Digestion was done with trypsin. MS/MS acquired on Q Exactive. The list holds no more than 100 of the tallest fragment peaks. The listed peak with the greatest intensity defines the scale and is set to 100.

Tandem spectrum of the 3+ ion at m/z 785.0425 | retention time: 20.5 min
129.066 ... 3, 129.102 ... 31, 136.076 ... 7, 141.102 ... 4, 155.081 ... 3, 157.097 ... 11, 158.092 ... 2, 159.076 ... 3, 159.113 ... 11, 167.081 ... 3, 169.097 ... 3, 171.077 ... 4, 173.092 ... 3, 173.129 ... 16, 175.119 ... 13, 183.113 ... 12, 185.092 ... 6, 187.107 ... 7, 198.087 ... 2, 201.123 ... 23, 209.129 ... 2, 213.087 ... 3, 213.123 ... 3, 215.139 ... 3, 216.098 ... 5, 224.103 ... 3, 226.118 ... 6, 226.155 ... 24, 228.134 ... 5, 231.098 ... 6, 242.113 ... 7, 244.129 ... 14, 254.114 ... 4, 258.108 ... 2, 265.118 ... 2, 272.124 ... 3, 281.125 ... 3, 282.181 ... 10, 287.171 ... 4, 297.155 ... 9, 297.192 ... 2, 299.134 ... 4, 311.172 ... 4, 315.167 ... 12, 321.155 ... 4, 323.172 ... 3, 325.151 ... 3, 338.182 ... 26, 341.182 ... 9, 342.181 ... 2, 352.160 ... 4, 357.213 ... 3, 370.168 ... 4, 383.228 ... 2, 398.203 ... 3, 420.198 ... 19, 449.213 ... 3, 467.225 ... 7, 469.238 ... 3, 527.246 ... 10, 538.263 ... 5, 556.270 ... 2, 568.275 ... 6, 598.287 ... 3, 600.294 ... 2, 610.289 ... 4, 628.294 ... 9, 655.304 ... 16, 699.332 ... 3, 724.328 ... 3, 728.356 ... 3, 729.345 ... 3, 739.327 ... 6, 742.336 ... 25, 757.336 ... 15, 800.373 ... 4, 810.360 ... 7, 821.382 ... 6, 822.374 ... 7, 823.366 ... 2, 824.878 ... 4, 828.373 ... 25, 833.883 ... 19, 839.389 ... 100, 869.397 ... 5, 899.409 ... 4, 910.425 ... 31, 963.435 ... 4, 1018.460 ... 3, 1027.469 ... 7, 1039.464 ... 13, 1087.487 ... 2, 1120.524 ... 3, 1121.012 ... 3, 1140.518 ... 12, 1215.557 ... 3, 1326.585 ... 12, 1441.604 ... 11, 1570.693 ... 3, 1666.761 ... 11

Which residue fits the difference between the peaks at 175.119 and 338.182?
For a gap of 163.063, the match is tyrosine (Y), with residue mass 163.063.

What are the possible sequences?
ISVGASTAPKDGETEAPSSTEYR
Confidence in the match: 0.99
Could also be: n/a

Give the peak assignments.
y1 175.119
y2 338.182
y3 467.225
y4 568.275
y5 655.304
y6 742.336
y7 839.389
y7(2+) 420.198
y8 910.425
y9 1039.464
y10 1140.518
y12 1326.585
y13 1441.604
y15 1666.761
y15(2+) 833.883
y16(2+) 869.397
y18(2+) 963.435
y20(2+) 1027.469
y22(2+) 1120.524
b2 201.123
b4 357.213
y1-NH3 158.092
y2-NH3 321.155
y3-H2O 449.213
y6-H2O 724.328
y7-H2O 821.382
y15-H2O(2+) 824.878
y20-H2O(2+) 1018.460
b2-H2O 183.113
b3-H2O 282.181
a2 173.129
int(GA) 129.066
int(VG-CO) 129.102
int(AP-CO) 141.102
int(TA-H2O) 155.081
int(VG) 157.097
int(AS) 159.076
int(SV-CO) 159.113
int(PS-H2O) 167.081
int(AP) 169.097
int(TA) 173.092
int(PS) 185.092
int(SV) 187.107
int(GAS-H2O) 198.087
int(ET-H2O) 213.087
int(GAS) 216.098
int(PK) 226.155
int(VGA) 228.134
int(ET) 231.098
int(KD) 244.129
int(PSS-H2O) 254.114
int(PSS) 272.124
int(APK) 297.192
int(SVGA) 315.167
int(PKD) 341.182
int(PKDG) 398.203
int(PKDGE) 527.246
int(PKDGET) 628.294
Imm-Y 136.076

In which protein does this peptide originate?
rRNA 2'-O-methyltransferase fibrillarin (AA0117_g9916, A0A177DWG7, Alternaria alternata), residues 118 to 140.

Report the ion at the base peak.
At m/z 839.389 the ion is y7, which denotes the last 7 residues (PSSTEYR), charge 1+.

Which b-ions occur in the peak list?
b2 and b4.